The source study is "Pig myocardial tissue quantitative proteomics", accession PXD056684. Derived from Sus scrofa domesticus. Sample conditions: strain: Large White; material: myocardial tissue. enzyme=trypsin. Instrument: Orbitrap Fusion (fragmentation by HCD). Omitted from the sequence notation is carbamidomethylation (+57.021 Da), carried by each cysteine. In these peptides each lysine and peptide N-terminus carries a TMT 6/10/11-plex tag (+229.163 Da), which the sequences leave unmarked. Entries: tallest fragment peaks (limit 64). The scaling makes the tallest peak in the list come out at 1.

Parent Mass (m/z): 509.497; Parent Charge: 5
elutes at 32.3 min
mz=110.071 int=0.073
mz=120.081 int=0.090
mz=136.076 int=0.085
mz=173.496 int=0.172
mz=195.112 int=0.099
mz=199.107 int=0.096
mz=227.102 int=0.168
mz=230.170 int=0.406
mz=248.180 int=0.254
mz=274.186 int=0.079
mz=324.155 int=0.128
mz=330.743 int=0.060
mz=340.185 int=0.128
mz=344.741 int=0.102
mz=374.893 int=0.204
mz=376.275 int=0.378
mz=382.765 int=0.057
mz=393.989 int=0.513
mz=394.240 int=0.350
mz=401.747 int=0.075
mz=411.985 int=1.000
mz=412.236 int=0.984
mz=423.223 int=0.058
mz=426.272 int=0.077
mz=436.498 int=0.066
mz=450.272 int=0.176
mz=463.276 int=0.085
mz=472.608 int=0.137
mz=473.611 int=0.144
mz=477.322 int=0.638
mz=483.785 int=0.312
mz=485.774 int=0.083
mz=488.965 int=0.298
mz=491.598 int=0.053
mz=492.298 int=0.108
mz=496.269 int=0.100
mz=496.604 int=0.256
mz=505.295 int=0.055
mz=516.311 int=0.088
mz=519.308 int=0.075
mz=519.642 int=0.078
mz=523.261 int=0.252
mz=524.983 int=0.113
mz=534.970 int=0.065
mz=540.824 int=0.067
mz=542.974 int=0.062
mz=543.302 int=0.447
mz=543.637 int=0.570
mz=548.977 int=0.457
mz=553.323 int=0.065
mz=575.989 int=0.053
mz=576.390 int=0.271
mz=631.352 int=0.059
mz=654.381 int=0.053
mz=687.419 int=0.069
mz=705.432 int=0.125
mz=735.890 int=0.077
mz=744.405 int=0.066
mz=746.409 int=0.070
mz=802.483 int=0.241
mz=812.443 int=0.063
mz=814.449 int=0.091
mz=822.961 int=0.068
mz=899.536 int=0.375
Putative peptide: TKYDRPGRPDPPEVTK
Assignment confidence: very high, 99%
Mods: only the fixed ones
Calculated monoisotopic mass: 2542.4476 Da
Intensity explained: 38%
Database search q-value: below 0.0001
Neutral mass: 2542.449 Da
Stretches of unproven order: T1-K2, P6-D10
Peak identities: 136.076 (immonium Y), 230.170 (tag ion), 324.155 (internal-PPE), 344.741 (b2^2), 374.893 (b5^3), 376.275 (y1), 401.747 (y5^2), 423.223 (internal-PPEV), 426.272 (b3^2), 450.272 (y6^2), 477.322 (y2), 483.785 (b4^2), 523.261 (internal-PGRPD), 548.977 (b10^3), 553.323 (b5-17^2), 576.390 (y3), 687.419 (y4-18), 705.432 (y4), 802.483 (y5), 814.449 (b10-17^2), 822.961 (b10^2), 899.536 (y6)